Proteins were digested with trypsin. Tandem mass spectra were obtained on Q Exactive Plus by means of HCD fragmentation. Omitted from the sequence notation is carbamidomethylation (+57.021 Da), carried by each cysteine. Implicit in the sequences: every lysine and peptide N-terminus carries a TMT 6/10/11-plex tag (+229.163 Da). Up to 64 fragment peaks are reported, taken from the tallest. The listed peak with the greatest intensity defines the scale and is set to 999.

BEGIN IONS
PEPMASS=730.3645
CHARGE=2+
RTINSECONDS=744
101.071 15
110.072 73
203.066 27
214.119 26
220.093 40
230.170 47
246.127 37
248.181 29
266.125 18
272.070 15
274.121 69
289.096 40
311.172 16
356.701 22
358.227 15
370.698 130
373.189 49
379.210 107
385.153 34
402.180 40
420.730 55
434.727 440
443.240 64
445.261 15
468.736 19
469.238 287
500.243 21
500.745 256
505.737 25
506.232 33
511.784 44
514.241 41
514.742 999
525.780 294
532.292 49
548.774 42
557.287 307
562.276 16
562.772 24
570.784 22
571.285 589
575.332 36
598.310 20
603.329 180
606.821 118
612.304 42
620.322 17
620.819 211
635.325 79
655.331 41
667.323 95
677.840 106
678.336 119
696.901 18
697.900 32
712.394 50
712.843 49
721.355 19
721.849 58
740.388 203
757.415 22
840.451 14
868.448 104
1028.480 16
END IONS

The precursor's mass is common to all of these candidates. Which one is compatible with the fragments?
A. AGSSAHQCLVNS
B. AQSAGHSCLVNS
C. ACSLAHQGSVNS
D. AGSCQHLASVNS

A

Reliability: 99%
Fragment annotation: b8(2+) = 514.742 | b9(2+) = 571.285 | b7(2+) = 434.727 | b10(2+) = 620.819 | b6 = 740.388 | b5 = 603.329 | b6(2+) = 370.698 | b11(2+) 13C = 678.336 | b11(2+) = 677.840 | b7 = 868.448 | imm(H) = 110.072 | internal-CL = 274.121 | parent-NH3(2+) = 721.849 | a6 = 712.394 | internal-CLV = 373.189 | b4 = 532.292 | cleaved tag = 230.170 | b10-NH3(2+) = 612.304 | y2 = 220.093 | internal-QCL = 402.180 | internal-QC = 289.096 | internal-CL-CO = 246.127 | a5 = 575.332 | b8-NH3(2+) = 506.232 | y2-NH3 = 203.066 | internal-VN = 214.119 | b8-H2O(2+) = 505.737 | b9-NH3(2+) = 562.772 | parent-H2O(2+) = 721.355 | internal-HQ = 266.125 | b8 = 1028.480 | b9-H2O(2+) = 562.276 | imm(Q) = 101.071 | b3 = 445.261 | b2 = 358.227 | a7 = 840.451